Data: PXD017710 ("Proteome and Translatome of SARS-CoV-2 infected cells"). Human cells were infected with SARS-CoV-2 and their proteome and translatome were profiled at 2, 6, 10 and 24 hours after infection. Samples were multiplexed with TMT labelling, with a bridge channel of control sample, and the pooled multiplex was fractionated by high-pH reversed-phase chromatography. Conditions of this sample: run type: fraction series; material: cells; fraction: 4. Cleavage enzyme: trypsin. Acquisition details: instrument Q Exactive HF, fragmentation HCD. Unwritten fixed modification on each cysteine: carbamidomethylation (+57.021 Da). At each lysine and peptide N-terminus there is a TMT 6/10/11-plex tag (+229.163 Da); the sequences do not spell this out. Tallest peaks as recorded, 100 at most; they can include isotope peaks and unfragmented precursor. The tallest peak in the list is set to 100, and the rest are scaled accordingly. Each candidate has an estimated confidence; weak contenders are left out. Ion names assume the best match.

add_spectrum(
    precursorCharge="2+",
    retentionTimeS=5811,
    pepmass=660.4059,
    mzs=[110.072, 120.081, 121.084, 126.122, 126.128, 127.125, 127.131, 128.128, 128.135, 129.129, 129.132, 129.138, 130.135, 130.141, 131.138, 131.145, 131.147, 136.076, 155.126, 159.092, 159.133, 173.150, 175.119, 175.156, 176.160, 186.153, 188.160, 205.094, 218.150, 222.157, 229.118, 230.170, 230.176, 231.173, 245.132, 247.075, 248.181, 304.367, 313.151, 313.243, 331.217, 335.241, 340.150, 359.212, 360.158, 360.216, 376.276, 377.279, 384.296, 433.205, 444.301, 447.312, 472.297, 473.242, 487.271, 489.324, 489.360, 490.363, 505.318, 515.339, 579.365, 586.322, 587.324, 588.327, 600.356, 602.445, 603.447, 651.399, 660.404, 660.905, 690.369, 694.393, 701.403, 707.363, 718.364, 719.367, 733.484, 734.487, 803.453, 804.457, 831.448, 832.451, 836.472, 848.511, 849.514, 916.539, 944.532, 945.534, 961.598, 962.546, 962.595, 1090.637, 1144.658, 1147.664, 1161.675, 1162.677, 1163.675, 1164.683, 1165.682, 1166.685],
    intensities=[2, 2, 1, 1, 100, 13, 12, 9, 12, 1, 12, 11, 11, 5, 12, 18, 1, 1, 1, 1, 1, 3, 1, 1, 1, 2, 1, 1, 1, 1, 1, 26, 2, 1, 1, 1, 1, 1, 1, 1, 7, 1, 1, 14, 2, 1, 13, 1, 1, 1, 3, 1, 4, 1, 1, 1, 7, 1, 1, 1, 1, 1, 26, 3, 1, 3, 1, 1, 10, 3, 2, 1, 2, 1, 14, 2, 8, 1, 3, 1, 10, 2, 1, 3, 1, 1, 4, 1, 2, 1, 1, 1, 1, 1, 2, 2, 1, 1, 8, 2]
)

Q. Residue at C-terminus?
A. Lysine, K.

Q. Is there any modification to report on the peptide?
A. No, none to report.

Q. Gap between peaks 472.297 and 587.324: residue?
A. The spacing of 115.027 matches aspartate (D), whose residue mass is 115.027.

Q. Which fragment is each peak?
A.
- y1, 376.276
- y2, 489.360
- y3, 602.445
- y4, 733.484
- y5, 848.511
- y6, 961.598
- b1, 359.212
- b2, 472.297
- b3, 587.324
- b4, 718.364
- b5, 831.448
- b6, 944.532
- a1, 331.217
- a2, 444.301
- a4, 690.369
- a5, 803.453
- a6, 916.539
- parent-H2O++, 651.399
- parent++, 660.404
- int. ID, 229.118
- int. ML, 245.132
- int. DM, 247.075
- int. IDM, 360.158
- int. IDML, 473.242
- whole tag, 230.170
- tag reporter, 126.122
- tag reporter, 126.128
- tag reporter, 127.125
- tag reporter, 127.131
- tag reporter, 128.128
- tag reporter, 128.135
- tag reporter, 129.129
- tag reporter, 129.132
- tag reporter, 129.138
- tag reporter, 130.135
- tag reporter, 130.141
- tag reporter, 131.138
- tag reporter, 131.145
- tag reporter, 131.147
- whole tag iso1, 231.173
- b1 iso1, 360.216
- y1 iso1, 377.279
- y2 iso1, 490.363
- b3 iso1, 588.327
- y3 iso1, 603.447
- parent++ iso1, 660.905
- b4 iso1, 719.367
- y4 iso1, 734.487
- a5 iso1, 804.457
- b5 iso1, 832.451
- y5 iso1, 849.514
- b6 iso1, 945.534
- y6 iso1, 962.595

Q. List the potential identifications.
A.
  EIDMLLK (almost certain, 99%)

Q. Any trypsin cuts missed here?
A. No site was missed.

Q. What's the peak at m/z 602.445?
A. The identity of the m/z 602.445 peak is y3: the last 3 residues (LLK), charge 1+.